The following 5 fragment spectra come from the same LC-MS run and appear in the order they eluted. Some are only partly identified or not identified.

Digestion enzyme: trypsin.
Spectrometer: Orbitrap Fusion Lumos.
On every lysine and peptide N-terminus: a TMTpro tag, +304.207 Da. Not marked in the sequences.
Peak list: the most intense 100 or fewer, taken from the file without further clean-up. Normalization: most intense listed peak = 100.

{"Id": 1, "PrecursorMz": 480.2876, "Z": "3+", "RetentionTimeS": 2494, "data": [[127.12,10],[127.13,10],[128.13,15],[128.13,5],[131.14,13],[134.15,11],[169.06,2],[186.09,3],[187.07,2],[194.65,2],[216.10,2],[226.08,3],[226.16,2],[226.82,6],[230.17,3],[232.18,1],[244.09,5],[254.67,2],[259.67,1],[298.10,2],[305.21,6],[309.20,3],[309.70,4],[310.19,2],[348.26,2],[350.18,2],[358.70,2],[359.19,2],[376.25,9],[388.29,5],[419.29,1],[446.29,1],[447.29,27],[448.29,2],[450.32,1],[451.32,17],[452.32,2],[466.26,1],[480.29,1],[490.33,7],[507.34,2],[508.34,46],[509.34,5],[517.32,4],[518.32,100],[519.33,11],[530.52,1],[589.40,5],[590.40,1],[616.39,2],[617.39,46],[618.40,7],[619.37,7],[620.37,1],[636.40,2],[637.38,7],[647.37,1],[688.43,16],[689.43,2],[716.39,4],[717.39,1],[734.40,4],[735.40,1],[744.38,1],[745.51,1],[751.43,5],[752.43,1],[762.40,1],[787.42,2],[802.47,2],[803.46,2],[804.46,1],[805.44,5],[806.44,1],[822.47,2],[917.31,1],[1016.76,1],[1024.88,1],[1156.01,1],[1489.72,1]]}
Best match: AAAVANQ[+0.9840]GK
Estimated confidence: 98%
Elemental formula: C50[13C]14H109N13[15N]4O19; Share of listed intensity explained: 86%; Bonds covered: 8 of 8; Order not shown by the fragments: none
Peak identities:
reporter: 127.12
reporter: 127.13
reporter: 128.13
reporter: 128.13
reporter: 131.14
reporter: 134.15
internal AN: 186.09
internal Q[+0.9840]G: 187.07
internal NQ[+0.9840]-CO: 216.10
y1^2: 226.16
internal NQ[+0.9840]: 244.09
y2^2: 254.67
tag ion: 305.21
a1: 348.26
b1: 376.25
a2: 419.29
b2: 447.29
b2+i: 448.29
y1: 451.32
y1+i: 452.32
parent^3: 480.29
a3: 490.33
y2: 508.34
y2+i: 509.34
b3: 518.32
b3+i: 519.33
a4: 589.40
a4+i: 590.40
b4: 617.39
b4+i: 618.40
y3-H2O: 619.37
y3-H2O+i: 620.37
y3: 637.38
b5: 688.43
b5+i: 689.43
y4-NH3: 734.40
y4-NH3+i: 735.40
y4: 751.43
y4+i: 752.43
b6: 802.47
y5-NH3: 805.44
y5-NH3+i: 806.44
y5: 822.47

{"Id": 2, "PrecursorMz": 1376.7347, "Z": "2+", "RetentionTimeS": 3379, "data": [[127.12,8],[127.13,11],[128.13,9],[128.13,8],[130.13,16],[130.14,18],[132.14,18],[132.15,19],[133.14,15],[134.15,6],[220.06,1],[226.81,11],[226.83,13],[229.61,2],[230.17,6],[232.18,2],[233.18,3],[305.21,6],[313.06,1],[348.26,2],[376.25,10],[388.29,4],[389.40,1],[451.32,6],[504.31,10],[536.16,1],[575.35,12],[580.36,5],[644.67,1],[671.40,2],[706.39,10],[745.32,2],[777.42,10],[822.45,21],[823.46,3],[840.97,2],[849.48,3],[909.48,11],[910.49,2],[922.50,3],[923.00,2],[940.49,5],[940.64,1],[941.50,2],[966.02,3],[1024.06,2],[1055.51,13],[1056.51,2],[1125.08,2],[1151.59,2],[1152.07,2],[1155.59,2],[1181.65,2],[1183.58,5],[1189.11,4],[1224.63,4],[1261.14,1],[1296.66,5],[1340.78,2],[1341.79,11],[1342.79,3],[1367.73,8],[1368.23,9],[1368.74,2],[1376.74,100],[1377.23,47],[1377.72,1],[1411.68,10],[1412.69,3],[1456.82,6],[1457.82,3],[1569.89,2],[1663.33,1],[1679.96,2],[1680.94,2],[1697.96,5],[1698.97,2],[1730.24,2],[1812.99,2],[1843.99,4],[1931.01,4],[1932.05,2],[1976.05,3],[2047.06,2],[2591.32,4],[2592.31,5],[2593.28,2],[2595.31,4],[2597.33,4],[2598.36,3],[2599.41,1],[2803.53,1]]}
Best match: AQAMAYDQIDKSP[+15.9949]EEK
Estimated confidence: 75%
Peak identities:
reporter: 127.12
reporter: 127.13
reporter: 128.13
reporter: 128.13
reporter: 130.13
reporter: 130.14
reporter: 132.14
reporter: 132.15
reporter: 133.14
reporter: 134.15
tag ion: 305.21
a1: 348.26
b1: 376.25
y1: 451.32
b2: 504.31
b3: 575.35
y2: 580.36
b4: 706.39
b5: 777.42
y4: 822.45
y4+i: 823.46
y9-NH3^2: 840.97
y9^2: 849.48
y5: 909.48
y5+i: 910.49
b11^2: 922.50
b11^2+i: 923.00
b6: 940.49
b6+i: 941.50
b12^2: 966.02
y12^2: 1024.06
b7: 1055.51
b7+i: 1056.51
y14^2: 1125.08
b15^2: 1151.59
b8: 1183.58
y15^2: 1189.11
b9: 1296.66
y6: 1341.79
y6+i: 1342.79
parent-H2O^2: 1367.73
parent-H2O^2+i: 1368.23
parent-H2O^2+2i: 1368.74
parent^2: 1376.74
parent^2+i: 1377.23
b10: 1411.68
b10+i: 1412.69
y7: 1456.82
y7+i: 1457.82
y8: 1569.89
y9-H2O: 1679.96
y9-NH3: 1680.94
y9: 1697.96
y9+i: 1698.97
y10: 1812.99
b11: 1843.99
b12: 1931.01
y11: 1976.05
y12: 2047.06

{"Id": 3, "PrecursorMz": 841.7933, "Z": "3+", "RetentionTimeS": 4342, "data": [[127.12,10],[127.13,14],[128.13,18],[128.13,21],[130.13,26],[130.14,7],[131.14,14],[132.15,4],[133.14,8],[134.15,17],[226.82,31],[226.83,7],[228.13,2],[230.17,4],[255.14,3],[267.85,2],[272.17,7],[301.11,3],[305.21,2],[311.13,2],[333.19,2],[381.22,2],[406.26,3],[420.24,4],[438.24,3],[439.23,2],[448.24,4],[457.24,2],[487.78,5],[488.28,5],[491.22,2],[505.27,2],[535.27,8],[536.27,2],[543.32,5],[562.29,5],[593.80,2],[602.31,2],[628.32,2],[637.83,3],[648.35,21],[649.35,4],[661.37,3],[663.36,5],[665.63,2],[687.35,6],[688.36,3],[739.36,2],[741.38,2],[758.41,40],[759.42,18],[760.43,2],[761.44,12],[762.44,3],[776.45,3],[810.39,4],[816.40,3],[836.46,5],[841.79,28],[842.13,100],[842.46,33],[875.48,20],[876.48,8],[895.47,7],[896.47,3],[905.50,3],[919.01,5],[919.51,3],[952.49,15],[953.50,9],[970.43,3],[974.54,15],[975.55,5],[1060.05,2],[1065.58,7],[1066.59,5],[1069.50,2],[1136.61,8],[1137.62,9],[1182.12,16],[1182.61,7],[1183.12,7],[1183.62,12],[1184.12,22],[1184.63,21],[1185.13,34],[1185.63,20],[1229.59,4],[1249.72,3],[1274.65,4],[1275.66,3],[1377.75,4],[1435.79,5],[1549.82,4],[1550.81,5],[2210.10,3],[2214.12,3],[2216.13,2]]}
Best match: DDILNVN[+0.9840]GGAIALGHPVGATGTR
Estimated confidence: 70%
Other contenders: DDILNVNGGAIALGHPVGATGTR via the M+1 peak (15%)
Peak identities (first sequence):
reporter: 127.12
reporter: 127.13
reporter: 128.13
reporter: 128.13
reporter: 130.13
reporter: 130.14
reporter: 131.14
reporter: 132.15
reporter: 133.14
reporter: 134.15
internal LN: 228.13
internal N[+0.9840]GGA: 301.11
tag ion: 305.21
y3: 333.19
b1: 420.24
y9-H2O^2: 439.23
y9^2: 448.24
y5: 505.27
b2: 535.27
b2+i: 536.27
y6: 562.29
b3: 648.35
b3+i: 649.35
y7: 661.37
y8-NH3: 741.38
y8: 758.41
y8+i: 759.42
y8+2i: 760.43
b4: 761.44
b4+i: 762.44
b5: 875.48
b5+i: 876.48
y9: 895.47
y9+i: 896.47
y10: 952.49
y10+i: 953.50
b6: 974.54
b6+i: 975.55
y11: 1065.58
y11+i: 1066.59
y12: 1136.61
y12+i: 1137.62
b10: 1274.65
y15: 1377.75
y17: 1549.82
y17+i: 1550.81

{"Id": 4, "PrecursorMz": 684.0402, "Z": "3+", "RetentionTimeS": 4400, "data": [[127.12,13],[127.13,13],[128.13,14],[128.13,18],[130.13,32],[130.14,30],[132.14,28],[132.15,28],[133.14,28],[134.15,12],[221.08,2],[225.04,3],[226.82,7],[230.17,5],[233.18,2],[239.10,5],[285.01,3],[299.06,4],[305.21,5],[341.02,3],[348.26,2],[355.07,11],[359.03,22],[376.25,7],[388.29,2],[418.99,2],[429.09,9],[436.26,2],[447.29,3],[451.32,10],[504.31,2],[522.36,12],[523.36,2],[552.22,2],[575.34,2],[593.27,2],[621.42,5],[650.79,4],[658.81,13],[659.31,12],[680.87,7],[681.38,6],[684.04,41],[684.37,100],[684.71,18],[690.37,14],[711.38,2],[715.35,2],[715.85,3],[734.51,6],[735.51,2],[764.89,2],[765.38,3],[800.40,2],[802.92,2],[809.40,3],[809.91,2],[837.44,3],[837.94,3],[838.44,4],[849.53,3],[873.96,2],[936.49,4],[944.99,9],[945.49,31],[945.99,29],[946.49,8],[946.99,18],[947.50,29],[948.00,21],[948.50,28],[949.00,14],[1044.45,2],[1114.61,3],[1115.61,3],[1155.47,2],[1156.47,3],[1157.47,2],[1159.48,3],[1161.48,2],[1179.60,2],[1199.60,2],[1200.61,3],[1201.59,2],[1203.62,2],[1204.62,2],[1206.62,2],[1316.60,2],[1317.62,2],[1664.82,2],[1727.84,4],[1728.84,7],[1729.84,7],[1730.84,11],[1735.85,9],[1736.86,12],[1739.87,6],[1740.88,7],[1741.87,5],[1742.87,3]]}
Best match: AAGADFVGADDLVAK with a sodium ion in place of a proton (+21.982 Da) (unlocalised)
Estimated confidence: 90%
Peak identities:
reporter: 127.12
reporter: 127.13
reporter: 128.13
reporter: 128.13
reporter: 130.13
reporter: 130.14
reporter: 132.14
reporter: 132.15
reporter: 133.14
reporter: 134.15
tag ion: 305.21
a1: 348.26
b1: 376.25
y5^2: 436.26
b2: 447.29
y1: 451.32
b3: 504.31
y2: 522.36
y2+i: 523.36
b4: 575.34
y3: 621.42
y10^2: 680.87
y10^2+i: 681.38
parent^3: 684.04
b5: 690.37
y4: 734.51
y4+i: 735.51
b6: 837.44
y8: 1114.61
y8+i: 1115.61
b10: 1179.60
b11: 1316.60
b11+i: 1317.62

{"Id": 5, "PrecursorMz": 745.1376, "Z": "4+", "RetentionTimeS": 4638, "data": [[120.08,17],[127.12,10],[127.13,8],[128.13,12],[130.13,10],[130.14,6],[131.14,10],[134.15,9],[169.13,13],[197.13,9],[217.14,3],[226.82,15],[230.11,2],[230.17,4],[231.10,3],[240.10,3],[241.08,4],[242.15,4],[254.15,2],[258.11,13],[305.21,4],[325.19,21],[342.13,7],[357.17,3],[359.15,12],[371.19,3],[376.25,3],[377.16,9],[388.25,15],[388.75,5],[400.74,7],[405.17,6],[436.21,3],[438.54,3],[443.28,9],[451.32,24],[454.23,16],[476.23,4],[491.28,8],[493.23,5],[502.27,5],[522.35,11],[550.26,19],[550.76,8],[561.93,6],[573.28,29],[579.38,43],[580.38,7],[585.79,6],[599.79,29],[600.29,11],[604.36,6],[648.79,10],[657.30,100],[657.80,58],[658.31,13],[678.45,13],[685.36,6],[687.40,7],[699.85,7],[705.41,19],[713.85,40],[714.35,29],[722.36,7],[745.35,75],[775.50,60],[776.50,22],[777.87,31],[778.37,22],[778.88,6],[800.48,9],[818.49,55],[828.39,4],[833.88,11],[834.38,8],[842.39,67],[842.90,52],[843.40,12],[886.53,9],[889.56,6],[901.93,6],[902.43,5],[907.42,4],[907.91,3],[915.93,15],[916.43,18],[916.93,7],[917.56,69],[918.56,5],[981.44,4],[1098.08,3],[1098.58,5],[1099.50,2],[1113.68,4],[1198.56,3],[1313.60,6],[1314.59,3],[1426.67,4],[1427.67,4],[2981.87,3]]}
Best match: GGEHADNNVDIQEFMIQPVGAK
Estimated confidence: 98%
Elemental formula: C117[13C]14H207N31[15N]4O41S; Share of listed intensity explained: 69%; Bonds covered: 16 of 21; Termini: one end was not made by the enzyme; Order not shown by the fragments: G1-H4, A5-D6, I16-Q17
Peak identities:
immonium F: 120.08
reporter: 127.12
reporter: 127.13
reporter: 128.13
reporter: 130.13
reporter: 130.14
reporter: 131.14
reporter: 134.15
internal PV-CO: 169.13
internal PV: 197.13
internal QE-CO: 230.11
internal QE-H2O: 240.10
internal IQ: 242.15
internal PVG: 254.15
internal QE: 258.11
tag ion: 305.21
internal QPV: 325.19
internal DIQ: 357.17
internal IQE: 371.19
y5^2: 388.25
y5^2+i: 388.75
internal QEF: 405.17
b6^2: 436.21
y1: 451.32
b7^2: 493.23
y2: 522.35
b8^2: 550.26
b8^2+i: 550.76
y3: 579.38
y3+i: 580.38
b9^2: 599.79
b9^2+i: 600.29
b10-NH3^2: 648.79
b10^2: 657.30
b10^2+i: 657.80
b10^2+2i: 658.31
y4: 678.45
b4: 685.36
b11^2: 713.85
b11^2+i: 714.35
y5: 775.50
y5+i: 776.50
b12^2: 777.87
b12^2+i: 778.37
b12^2+2i: 778.88
b13-NH3^2: 833.88
b13-NH3^2+i: 834.38
b13^2: 842.39
b13^2+i: 842.90
b13^2+2i: 843.40
y6-NH3: 886.53
b14-NH3^2: 907.42
b14-NH3^2+i: 907.91
b14^2: 915.93
b14^2+i: 916.43
b14^2+2i: 916.93
b15^2: 981.44
b8: 1099.50
b9: 1198.56
b10: 1313.60
b11: 1426.67
b11+i: 1427.67